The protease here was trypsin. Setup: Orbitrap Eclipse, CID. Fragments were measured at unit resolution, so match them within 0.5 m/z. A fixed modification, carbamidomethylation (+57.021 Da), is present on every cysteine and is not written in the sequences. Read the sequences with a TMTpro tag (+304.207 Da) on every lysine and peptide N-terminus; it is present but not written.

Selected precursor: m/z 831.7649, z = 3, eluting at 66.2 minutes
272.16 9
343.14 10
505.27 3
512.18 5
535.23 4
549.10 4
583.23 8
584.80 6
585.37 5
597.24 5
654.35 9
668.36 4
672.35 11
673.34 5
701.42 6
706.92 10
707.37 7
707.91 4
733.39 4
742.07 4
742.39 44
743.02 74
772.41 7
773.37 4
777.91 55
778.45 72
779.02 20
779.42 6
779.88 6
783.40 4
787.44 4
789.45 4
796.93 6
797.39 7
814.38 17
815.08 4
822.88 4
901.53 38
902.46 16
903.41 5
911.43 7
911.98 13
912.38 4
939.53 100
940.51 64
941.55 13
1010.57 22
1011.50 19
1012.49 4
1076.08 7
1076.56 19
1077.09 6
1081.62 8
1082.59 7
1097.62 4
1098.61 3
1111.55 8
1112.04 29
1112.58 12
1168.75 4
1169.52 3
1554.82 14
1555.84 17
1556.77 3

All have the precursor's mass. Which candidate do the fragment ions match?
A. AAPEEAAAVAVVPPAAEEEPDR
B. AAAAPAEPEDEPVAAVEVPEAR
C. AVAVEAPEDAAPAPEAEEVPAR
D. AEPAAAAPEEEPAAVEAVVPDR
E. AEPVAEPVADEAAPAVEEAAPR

E
A count of matched b and y ions gives 3 for A, 2 for B, 4 for C, 6 for D and 14 for E.

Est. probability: 0.99
Identified fragments: 272.16 (y2); 343.14 (y3); 505.27 (b2); 654.35 (y6-H2O or y13-H2O^2+); 672.35 (y6); 673.34 (y6 13C); 701.42 (b4); 706.92 (b11^2+); 733.39 (b12-H2O^2+); 742.39 (b12^2+); 772.41 (b5); 773.37 (b5 13C); 777.91 (b13^2+); 797.39 (y16^2+); 901.53 (b6); 902.46 (b6 13C); 911.43 (b16^2+); 939.53 (y9); 940.51 (y9 13C); 1010.57 (y10); 1076.08 (b19^2+); 1081.62 (y11); 1097.62 (b8); 1098.61 (b8 13C); 1112.04 (b20^2+); 1168.75 (b9); 1554.82 (b13)